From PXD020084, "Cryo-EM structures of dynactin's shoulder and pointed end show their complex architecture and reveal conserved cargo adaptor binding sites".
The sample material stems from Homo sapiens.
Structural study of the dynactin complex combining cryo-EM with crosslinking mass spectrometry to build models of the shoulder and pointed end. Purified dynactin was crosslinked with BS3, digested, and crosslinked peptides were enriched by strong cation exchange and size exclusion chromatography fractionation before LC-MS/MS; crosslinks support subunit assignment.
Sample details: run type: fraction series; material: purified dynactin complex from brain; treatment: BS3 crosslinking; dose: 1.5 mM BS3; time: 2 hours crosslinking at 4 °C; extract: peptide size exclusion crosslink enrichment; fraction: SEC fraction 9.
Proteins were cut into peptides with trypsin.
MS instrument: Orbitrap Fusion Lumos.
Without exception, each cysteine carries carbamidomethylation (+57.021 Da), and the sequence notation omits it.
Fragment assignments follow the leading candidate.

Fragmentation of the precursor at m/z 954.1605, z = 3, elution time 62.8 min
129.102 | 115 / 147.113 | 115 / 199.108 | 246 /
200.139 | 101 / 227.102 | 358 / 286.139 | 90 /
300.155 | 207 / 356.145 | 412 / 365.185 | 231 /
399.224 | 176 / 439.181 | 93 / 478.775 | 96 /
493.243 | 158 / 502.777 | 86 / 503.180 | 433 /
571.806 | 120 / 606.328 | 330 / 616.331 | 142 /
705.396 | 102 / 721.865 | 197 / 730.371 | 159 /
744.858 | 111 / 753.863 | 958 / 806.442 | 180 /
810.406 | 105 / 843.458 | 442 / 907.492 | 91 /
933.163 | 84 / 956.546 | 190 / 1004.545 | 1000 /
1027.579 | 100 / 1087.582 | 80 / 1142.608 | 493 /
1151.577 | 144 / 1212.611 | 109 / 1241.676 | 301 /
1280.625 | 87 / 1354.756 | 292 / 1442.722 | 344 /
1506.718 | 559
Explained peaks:
m/z 1004.545: y9
m/z 753.863: y13^2
m/z 1506.718: y13
m/z 1142.608: b11
m/z 843.458: b8
m/z 503.180: internal PEEM[+15.9949]
m/z 356.145: internal PEE
m/z 227.102: internal PE
m/z 1442.722: y13-CH4SO
m/z 606.328: y5
m/z 1241.676: b12
m/z 1354.756: b13
m/z 199.108: internal PT
m/z 365.185: y3
m/z 300.155: b6-NH3^2
m/z 721.865: y13-CH4SO^2
m/z 956.546: b9
m/z 806.442: y7
m/z 399.224: internal LADV
m/z 730.371: b7
m/z 493.243: y4
m/z 1151.577: y10
m/z 616.331: b6
m/z 571.806: b11^2
m/z 129.102: y1-H2O
m/z 147.113: y1
m/z 744.858: y13-H2O^2
m/z 810.406: y14^2
m/z 705.396: y6
m/z 200.139: b2
m/z 1027.579: b10
m/z 478.775: b9^2
m/z 907.492: y8
m/z 286.139: internal ADV
m/z 1280.625: y11
m/z 502.777: y9^2
m/z 1087.582: y10-CH4SO
Best hit: AKTDSINILADVLPEEM[+15.9949]PTTVLQSMK [0.99]
Mods: oxidation on M17
Theoretical neutral mass: 2859.4609 Da
Bond coverage: 19 of 25
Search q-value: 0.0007
Protein match: Striatin-interacting protein 1 (STRIP1, Q5VSL9)
Protein positions: 537-562
Species: Homo sapiens
Order taken from the database: A1-K2, T3-I6, P14-E15, S24-M25